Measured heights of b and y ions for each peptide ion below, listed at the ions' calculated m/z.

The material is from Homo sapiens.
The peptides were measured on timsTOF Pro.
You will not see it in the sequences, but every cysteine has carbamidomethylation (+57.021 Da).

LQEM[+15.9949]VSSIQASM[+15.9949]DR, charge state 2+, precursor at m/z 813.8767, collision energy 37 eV
371.193 38 b3
595.250 46 y5
723.309 100 y6
791.360 94 b7
836.393 55 y7
904.444 23 b8
1010.457 36 y9
1032.503 24 b9
1109.526 46 y10

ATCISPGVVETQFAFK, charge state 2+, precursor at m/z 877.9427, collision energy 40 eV
294.181 30 y2
333.123 48 b3
365.218 46 y3
446.207 41 b4
512.287 23 y4
533.239 20 b5
630.292 11 b6
640.345 35 y5
687.313 18 b7
741.393 18 y6
786.381 25 b8
870.436 35 y7
885.450 17 b9
969.504 43 y8
1014.492 17 b10
1068.572 3 y9
1115.540 15 b11
1125.594 20 y10
1222.647 100 y11
1309.679 46 y12
1422.763 22 y13

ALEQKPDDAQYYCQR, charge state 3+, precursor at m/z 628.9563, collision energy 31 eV
463.208 92 y3
570.325 49 b5
626.271 100 y4
722.320 51 y11^2
786.349 28 y12^2
789.335 50 y5
850.870 33 y13^2
897.431 21 b8
907.412 80 y14^2
917.393 39 y6
968.468 19 b9
1096.527 46 b10
1103.458 28 y8
1315.537 40 y10

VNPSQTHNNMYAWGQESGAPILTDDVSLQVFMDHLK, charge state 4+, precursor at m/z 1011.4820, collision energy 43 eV
397.256 53 y3
643.323 7 y5
643.783 78 b11^2
790.392 100 y6
878.411 61 b8
889.460 58 y7
937.490 23 y16^2
986.016 74 y17^2
1001.429 64 b18^2
1050.046 29 y19^2
1130.603 30 y9
1286.558 54 b11
1379.181 41 y25^2

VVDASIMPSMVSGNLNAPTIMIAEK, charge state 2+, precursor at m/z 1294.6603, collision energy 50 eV
591.317 89 y5
716.365 70 b7
902.502 82 y8
1031.490 89 b10
1087.582 100 y10
1217.590 25 b12
1371.730 48 y13

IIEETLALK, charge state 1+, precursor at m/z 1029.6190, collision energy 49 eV
444.318 45 y4
545.366 51 y5
586.308 55 b5
699.392 24 b6
770.429 100 b7
883.513 51 b8